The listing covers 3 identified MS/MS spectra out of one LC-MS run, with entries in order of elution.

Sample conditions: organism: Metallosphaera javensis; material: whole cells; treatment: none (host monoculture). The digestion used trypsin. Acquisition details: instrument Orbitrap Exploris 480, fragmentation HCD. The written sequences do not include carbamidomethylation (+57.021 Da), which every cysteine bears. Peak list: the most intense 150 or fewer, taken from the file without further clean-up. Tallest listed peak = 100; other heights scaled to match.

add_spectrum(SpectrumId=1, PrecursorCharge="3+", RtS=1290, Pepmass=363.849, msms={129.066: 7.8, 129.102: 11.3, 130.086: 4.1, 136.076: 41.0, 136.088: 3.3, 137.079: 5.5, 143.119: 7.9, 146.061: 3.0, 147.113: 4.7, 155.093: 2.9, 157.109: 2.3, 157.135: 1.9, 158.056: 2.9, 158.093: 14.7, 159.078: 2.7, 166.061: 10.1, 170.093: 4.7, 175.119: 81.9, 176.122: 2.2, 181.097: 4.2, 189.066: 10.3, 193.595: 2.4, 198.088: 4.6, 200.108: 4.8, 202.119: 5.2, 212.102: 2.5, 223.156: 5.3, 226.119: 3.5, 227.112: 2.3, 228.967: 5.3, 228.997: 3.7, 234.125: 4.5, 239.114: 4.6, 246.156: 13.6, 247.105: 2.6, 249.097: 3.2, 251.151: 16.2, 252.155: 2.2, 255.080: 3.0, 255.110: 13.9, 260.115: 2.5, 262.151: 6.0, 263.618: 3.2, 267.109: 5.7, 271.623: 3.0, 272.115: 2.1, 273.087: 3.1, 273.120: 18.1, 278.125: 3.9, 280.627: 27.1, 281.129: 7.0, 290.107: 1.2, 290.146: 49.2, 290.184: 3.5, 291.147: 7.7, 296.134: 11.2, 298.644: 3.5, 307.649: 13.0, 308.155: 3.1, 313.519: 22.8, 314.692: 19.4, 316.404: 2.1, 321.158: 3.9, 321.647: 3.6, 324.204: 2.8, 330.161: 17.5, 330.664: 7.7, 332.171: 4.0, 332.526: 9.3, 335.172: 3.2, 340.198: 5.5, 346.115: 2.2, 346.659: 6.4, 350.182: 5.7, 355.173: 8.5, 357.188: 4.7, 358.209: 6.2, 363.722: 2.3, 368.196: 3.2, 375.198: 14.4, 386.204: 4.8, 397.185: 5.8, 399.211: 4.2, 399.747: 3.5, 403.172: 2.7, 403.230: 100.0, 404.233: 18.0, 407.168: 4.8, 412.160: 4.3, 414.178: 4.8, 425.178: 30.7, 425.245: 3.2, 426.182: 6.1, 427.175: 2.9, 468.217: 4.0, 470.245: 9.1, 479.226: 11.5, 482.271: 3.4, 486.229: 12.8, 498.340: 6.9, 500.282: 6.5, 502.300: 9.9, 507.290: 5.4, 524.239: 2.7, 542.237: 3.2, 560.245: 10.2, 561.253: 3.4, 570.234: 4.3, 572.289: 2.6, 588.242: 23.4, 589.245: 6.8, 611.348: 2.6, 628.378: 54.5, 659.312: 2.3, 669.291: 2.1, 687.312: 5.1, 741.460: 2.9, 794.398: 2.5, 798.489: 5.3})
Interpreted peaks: 136.08 (immonium Y); 137.08 (immonium Y isotope); 157.11 (y1-H2O); 158.09 (y1-NH3); 159.08 (b2); 175.12 (y1); 176.12 (y1 isotope); 202.12 (y3^2+); 239.11 (internal TH); 249.10 (internal HE-H2O); 267.11 (internal HE); 273.12 (y2-NH3); 278.13 (b3-H2O); 290.15 (y2); 291.15 (y2 isotope); 296.13 (b3); 386.20 (y3-NH3); 397.19 (a4); 403.23 (y3); 404.23 (y3 isotope); 407.17 (b4-H2O); 425.18 (b4); 426.18 (b4 isotope); 502.30 (y4); 560.25 (a5); 561.25 (a5 isotope); 570.23 (b5-H2O); 588.24 (b5); 589.25 (b5 isotope); 659.31 (a6); 669.29 (b6-H2O); 687.31 (b6); 794.40 (y6)
Likeliest peptide: GTHEYVIDR
Match confidence: 0.99
Explained intensity: 47%

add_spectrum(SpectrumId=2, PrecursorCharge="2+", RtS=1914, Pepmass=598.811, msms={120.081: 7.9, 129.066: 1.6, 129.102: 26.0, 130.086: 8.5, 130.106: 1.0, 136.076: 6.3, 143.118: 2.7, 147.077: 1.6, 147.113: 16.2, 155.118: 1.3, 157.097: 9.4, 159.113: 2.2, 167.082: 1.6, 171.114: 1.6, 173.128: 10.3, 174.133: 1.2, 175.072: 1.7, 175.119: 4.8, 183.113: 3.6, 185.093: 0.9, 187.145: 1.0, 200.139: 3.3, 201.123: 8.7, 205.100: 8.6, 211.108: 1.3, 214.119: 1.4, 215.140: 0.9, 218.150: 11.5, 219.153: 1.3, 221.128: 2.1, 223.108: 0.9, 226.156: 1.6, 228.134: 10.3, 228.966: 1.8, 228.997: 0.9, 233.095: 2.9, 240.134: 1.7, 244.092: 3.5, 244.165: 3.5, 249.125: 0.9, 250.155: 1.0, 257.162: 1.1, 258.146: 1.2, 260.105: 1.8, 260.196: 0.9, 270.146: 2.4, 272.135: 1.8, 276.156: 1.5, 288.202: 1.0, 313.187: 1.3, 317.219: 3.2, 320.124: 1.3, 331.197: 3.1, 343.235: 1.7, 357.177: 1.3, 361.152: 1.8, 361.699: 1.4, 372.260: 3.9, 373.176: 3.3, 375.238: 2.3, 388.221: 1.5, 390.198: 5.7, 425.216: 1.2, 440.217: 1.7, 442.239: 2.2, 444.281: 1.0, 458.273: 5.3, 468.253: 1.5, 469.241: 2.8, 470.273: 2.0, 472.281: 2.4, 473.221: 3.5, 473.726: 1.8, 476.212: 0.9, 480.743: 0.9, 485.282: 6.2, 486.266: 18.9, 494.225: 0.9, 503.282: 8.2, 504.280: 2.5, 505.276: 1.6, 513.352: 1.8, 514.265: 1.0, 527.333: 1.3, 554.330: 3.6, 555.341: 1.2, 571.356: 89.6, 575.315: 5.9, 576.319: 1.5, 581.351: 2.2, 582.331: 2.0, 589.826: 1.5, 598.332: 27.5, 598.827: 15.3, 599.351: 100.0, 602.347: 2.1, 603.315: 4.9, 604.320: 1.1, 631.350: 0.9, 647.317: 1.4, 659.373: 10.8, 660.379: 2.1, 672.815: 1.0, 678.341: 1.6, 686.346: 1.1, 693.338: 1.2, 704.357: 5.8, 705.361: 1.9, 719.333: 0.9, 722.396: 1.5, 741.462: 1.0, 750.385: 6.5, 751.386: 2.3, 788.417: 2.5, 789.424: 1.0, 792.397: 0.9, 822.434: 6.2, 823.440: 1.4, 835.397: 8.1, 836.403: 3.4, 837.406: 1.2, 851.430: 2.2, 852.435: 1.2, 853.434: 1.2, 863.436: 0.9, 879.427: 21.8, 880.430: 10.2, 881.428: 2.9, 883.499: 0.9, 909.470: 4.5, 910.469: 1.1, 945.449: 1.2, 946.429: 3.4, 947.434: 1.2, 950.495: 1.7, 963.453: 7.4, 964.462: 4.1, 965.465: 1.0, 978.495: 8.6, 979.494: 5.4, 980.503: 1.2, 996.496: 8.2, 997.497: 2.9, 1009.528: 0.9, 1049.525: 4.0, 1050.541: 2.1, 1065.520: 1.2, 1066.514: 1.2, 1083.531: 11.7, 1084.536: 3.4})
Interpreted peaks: 129.10 (y1-H2O); 130.09 (y1-NH3); 130.11 (y1-H2O isotope); 136.08 (immonium Y); 147.11 (y1); 173.13 (a2); 174.13 (a2 isotope); 183.11 (b2-H2O); 201.12 (b2); 258.15 (y2-H2O); 270.15 (b3-H2O); 276.16 (y2); 357.18 (b4-H2O); 373.18 (y3-NH3); 390.20 (y3); 503.28 (y4); 602.35 (y5); 659.37 (y6); 660.38 (y6 isotope); 822.43 (y7); 823.44 (y7 isotope); 909.47 (y8); 910.47 (y8 isotope); 978.50 (y9-H2O); 979.49 (y9-H2O isotope); 980.50 (y9-H2O 2nd isotope); 996.50 (y9); 997.50 (y9 isotope); 1065.52 (y10-H2O); 1066.51 (y10-NH3); 1083.53 (y10); 1084.54 (y10 isotope)
Likeliest peptide: ISSSYGVLNEK
Match confidence: 0.99
Explained intensity: 24%

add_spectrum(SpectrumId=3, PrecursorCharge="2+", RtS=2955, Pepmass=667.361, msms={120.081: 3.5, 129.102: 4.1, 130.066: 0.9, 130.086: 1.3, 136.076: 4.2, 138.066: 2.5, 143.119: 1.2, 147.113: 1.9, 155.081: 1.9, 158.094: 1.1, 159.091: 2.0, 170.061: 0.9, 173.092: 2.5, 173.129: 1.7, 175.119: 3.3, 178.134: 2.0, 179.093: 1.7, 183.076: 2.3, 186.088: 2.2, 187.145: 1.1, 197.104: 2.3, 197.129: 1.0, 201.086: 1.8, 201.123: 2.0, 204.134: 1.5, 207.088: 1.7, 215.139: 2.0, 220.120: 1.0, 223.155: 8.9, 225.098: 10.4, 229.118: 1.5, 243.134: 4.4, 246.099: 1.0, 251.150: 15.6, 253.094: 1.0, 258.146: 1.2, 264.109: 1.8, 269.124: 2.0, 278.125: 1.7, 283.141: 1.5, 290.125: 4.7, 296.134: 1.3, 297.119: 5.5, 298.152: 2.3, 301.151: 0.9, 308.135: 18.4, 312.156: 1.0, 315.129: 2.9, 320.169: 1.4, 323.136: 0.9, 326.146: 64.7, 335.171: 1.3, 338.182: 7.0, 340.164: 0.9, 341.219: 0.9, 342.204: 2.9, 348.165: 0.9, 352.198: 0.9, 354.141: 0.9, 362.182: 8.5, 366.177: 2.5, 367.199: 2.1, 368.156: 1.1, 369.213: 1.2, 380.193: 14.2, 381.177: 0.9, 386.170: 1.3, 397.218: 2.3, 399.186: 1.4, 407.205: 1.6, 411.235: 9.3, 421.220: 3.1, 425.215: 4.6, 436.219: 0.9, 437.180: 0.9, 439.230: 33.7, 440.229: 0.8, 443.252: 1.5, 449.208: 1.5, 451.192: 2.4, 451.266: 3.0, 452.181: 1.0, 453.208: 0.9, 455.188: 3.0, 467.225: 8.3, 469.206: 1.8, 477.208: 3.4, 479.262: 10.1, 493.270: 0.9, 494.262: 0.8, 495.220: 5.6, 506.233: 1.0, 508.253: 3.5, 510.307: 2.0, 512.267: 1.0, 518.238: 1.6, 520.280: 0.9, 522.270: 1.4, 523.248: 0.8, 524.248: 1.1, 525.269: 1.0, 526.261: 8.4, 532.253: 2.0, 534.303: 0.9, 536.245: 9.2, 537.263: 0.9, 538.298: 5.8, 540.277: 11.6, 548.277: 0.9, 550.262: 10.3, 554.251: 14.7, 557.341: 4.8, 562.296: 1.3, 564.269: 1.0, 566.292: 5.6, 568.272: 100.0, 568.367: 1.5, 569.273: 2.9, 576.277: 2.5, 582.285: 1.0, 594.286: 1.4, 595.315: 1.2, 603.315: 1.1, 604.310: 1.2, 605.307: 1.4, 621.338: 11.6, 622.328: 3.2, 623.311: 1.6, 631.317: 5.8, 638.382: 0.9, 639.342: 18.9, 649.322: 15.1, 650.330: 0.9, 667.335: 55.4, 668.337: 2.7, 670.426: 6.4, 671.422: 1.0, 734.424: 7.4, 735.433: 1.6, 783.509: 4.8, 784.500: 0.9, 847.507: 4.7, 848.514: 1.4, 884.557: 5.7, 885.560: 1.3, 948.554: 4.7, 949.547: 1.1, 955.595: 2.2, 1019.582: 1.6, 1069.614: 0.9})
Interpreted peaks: 158.09 (y1-NH3); 173.09 (a2); 175.12 (y1); 183.08 (b2-H2O); 201.09 (b2); 297.12 (b3-H2O); 315.13 (b3); 368.16 (b4-H2O); 386.17 (b4); 469.21 (b5-H2O); 510.31 (y9^2+); 534.30 (y4); 557.34 (y5-CH4SO); 582.29 (b6-H2O); 604.31 (y5-NH3); 621.34 (y5); 670.43 (y6-CH4SO); 734.42 (y6); 735.43 (y6 isotope); 783.51 (y7-CH4SO); 847.51 (y7); 848.51 (y7 isotope); 884.56 (y8-CH4SO); 885.56 (y8-CH4SO isotope); 948.55 (y8); 955.60 (y9-CH4SO); 1019.58 (y9)
Likeliest peptide: EANATLISVM[Oxidation]IR
Match confidence: 0.90
Explained intensity: 12%